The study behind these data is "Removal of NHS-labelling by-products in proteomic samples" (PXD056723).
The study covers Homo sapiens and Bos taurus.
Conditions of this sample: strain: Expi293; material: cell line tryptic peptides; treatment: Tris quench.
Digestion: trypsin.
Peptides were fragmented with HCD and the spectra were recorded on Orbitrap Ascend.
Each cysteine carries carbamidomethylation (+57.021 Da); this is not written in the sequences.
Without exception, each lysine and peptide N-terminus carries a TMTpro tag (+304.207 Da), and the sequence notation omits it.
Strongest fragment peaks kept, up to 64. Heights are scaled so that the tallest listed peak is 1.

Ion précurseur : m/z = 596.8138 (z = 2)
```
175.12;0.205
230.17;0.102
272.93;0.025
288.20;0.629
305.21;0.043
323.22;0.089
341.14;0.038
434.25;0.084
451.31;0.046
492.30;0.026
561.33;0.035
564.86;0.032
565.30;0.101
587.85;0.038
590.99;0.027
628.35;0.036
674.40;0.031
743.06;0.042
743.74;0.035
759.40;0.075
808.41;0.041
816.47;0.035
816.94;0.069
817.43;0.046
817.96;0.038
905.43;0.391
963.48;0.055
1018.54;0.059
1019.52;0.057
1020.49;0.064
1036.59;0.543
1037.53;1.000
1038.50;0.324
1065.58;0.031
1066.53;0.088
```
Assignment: EMPQDLR, 0.85
PTMs: only the fixed ones; Chemical formula: C44[13C]7H86N12[15N]2O16S; Monoisotopic mass: 1191.6242 Da; Precursor mass error: -9.4 ppm; Explained intensity: 35%; Bonds covered: 4 of 6; Protein match: Small glutamine-rich tetratricopeptide repeat-containing protein alpha (SGTA, O43765); Location: 70-76; Taxon: Homo sapiens; Observed mass: 1191.613 Da; Residues whose order the peaks leave open: P3-D5
Peak labels:
```
175.12;0.205 (y1)
230.17;0.102 (n/a)
272.93;0.025 (n/a)
288.20;0.629 (y2)
305.21;0.043 (n/a)
323.22;0.089 (n/a)
341.14;0.038 (n/a)
434.25;0.084 (b1)
451.31;0.046 (n/a)
492.30;0.026 (n/a)
561.33;0.035 (n/a)
564.86;0.032 (n/a)
565.30;0.101 (b2)
587.85;0.038 (n/a)
590.99;0.027 (n/a)
628.35;0.036 (y5)
674.40;0.031 (n/a)
743.06;0.042 (n/a)
743.74;0.035 (n/a)
759.40;0.075 (y6)
808.41;0.041 (n/a)
816.47;0.035 (n/a)
816.94;0.069 (n/a)
817.43;0.046 (n/a)
817.96;0.038 (n/a)
905.43;0.391 (b5)
963.48;0.055 (n/a)
1018.54;0.059 (b6)
1019.52;0.057 (n/a)
1020.49;0.064 (n/a)
1036.59;0.543 (n/a)
1037.53;1.000 (n/a)
1038.50;0.324 (n/a)
1065.58;0.031 (n/a)
1066.53;0.088 (n/a)
```